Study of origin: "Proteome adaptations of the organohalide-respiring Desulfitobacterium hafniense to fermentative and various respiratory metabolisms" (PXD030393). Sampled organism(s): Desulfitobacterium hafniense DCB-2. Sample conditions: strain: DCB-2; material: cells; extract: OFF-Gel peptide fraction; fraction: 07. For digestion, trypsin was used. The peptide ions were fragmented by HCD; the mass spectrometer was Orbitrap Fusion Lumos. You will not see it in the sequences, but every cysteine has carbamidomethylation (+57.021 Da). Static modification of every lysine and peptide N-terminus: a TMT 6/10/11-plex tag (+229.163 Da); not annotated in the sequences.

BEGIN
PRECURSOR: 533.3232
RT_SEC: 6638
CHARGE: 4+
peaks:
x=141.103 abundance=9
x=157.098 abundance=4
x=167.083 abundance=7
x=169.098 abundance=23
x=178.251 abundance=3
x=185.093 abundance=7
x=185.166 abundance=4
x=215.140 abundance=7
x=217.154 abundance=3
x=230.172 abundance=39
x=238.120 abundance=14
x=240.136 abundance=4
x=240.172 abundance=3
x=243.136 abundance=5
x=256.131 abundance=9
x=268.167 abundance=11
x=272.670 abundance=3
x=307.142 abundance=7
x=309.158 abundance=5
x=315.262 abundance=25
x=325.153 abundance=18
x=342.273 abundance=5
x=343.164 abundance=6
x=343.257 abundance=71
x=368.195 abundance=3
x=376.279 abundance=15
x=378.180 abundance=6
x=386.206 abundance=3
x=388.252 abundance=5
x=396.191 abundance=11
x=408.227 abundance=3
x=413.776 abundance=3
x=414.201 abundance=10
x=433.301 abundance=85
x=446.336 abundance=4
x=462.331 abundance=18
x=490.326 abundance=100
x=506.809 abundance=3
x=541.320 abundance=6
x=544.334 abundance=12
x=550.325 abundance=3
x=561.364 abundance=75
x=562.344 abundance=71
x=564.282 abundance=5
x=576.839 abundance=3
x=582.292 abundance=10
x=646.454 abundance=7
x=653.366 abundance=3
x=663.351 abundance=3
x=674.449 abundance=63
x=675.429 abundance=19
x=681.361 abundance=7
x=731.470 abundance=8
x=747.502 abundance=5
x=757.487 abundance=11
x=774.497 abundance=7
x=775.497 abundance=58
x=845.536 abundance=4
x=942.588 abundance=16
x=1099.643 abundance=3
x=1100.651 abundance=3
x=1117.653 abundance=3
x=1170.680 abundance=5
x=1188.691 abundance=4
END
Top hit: IFALTPSASAPAVIEGK
ID confidence: near certain
Alternatives: n/a
Chemical formula: C93[13C]8H166N20[15N]2O27; Monoisotopic mass: 2129.2502 Da; Precursor mass error: +6.3 ppm; Share of listed intensity explained: 86%; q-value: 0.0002; From protein: Extracellular ligand-binding receptor (Dhaf_4926, B8G0I4); Residues: 135-151; Taxon: Desulfitobacterium hafniense; Observed mass: 2129.264 Da
Marked peaks: 490.33 b2, 433.30 y2, 561.36 b3, 343.26 b1, 562.34 y3, 674.45 b4, 775.50 b5, 230.17 whole tag, 315.26 a1, 169.10 int AP, 675.43 y4, 462.33 a2, 942.59 y7, 376.28 y1, 238.12 int PSA-H2O, 544.33 y3-H2O, 268.17 int PAV, 757.49 b5-H2O, 414.20 int PSASA, 141.10 int AP-CO, 256.13 int PSA, 215.14 int LT, 167.08 int PS-H2O, 774.50 y5, 185.09 int PS, 646.45 a4, 343.16 int PSAS, 747.50 a5, 1170.68 b10-H2O, 243.14 int IE, 1188.69 b10, 157.10 int PS-CO, 240.14 int APA, 845.54 y6, 272.67 y3-H2O(2+), 1117.65 b9, 217.15 y2(2+), 1100.65 y9, 1099.64 b9-H2O